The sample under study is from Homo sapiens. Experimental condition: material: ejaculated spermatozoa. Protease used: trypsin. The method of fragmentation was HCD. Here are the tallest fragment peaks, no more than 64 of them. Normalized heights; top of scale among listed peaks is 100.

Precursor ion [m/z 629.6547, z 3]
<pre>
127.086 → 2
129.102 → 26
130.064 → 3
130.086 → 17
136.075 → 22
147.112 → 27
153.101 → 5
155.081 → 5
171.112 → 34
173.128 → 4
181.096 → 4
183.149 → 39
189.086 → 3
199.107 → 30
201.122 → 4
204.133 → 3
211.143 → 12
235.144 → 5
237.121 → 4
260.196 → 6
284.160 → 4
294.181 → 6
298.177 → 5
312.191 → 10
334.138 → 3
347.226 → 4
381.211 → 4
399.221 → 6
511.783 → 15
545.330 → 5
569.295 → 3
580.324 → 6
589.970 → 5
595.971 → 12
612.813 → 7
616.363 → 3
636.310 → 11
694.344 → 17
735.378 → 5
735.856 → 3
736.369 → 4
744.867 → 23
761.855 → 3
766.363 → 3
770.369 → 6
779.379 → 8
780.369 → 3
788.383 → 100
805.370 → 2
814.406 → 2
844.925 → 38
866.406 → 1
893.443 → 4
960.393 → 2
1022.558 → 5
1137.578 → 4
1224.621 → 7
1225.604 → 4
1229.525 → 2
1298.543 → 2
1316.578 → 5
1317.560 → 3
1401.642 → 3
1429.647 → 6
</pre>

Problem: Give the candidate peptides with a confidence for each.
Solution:
- TPISTYSDSYRAPTSIK: 0.99

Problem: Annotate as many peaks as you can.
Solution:
y1-H2O 129.102
y1-NH3 130.086
imm Y 136.075
y1 147.112
a2 171.112
internal IS-CO 173.128
b2-H2O 181.096
internal PI-CO 183.149
internal ST 189.086
b2 199.107
internal IS 201.122
internal PI 211.143
y2 260.196
b3-H2O 294.181
internal PIS 298.177
b3 312.191
y3 347.226
b4-H2O 381.211
b4 399.221
y9²⁺ 511.783
y5 545.330
y10²⁺ 569.295
y16³⁺ 595.971
y11²⁺ 612.813
y6 616.363
y12²⁺ 694.344
y13-H2O²⁺ 735.856
y13²⁺ 744.867
b14-H2O²⁺ 761.855
y14-H2O²⁺ 779.379
y14²⁺ 788.383
b15-H2O²⁺ 805.370
y15²⁺ 844.925
y16²⁺ 893.443
y9 1022.558
y10 1137.578
y11 1224.621